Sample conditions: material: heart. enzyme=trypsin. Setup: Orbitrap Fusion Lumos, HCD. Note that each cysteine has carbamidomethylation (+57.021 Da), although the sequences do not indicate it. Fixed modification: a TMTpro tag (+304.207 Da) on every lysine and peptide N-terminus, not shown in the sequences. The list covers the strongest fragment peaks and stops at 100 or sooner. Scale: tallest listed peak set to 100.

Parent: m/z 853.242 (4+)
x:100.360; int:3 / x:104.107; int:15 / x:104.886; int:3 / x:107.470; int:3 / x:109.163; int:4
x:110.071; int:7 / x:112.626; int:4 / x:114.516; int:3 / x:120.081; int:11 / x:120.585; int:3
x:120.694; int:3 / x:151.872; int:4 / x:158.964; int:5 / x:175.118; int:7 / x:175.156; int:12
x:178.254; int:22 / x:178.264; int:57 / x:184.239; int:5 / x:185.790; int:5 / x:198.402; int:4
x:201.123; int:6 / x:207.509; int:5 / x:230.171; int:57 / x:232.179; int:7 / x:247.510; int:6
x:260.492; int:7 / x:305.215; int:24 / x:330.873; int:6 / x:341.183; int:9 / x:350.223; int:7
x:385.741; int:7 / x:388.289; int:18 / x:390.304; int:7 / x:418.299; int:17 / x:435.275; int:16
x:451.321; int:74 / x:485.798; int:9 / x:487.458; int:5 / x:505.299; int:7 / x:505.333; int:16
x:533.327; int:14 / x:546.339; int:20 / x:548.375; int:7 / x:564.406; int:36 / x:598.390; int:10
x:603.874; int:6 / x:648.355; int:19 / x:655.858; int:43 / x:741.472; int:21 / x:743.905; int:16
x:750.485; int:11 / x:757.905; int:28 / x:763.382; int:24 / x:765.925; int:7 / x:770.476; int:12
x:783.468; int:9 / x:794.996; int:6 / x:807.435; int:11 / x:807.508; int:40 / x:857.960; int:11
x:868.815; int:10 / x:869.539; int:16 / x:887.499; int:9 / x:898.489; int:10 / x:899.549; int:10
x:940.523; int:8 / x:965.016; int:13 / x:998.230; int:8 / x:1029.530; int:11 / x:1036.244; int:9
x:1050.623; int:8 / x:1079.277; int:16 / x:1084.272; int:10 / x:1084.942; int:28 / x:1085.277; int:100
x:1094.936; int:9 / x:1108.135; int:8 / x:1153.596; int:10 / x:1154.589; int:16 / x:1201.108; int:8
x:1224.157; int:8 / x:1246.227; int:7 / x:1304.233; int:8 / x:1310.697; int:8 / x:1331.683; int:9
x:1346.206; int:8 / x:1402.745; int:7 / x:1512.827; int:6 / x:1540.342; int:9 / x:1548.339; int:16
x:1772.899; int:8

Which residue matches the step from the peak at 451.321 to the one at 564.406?
The spacing of 113.085 matches leucine or isoleucine (L/I), whose residue mass is 113.084.

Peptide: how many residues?
Residue count: 19.

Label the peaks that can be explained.
451.321: y1 +K | 564.406: y2 +I | 750.485: y3 +W | 807.508: y4 +G | 741.472: y7++ +ELK | 1050.623: y13++ | 1108.135: y14++ +D | 998.230: y18+++ | 418.299: b1 +I | 533.327: b2 +D | 648.355: b3 +D | 763.382: b4 +D | 655.858: b6++ +KD | 757.905: b8++ +GF | 807.435: b9++ +V | 857.960: b10++ +T | 965.016: b12++ +VD | 1029.530: b13++ +E | 887.499: b16+++ +LKG | 898.489: b11-H2O++ | 390.304: a1 | 505.333: a2 | 120.081: imm. F | 305.215: intact tag

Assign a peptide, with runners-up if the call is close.
IDDDKDGFVTVDELKGWIK
Reliability: 99%

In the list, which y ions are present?
y1, y2, y3, y4, y7, y13, y14 and y18.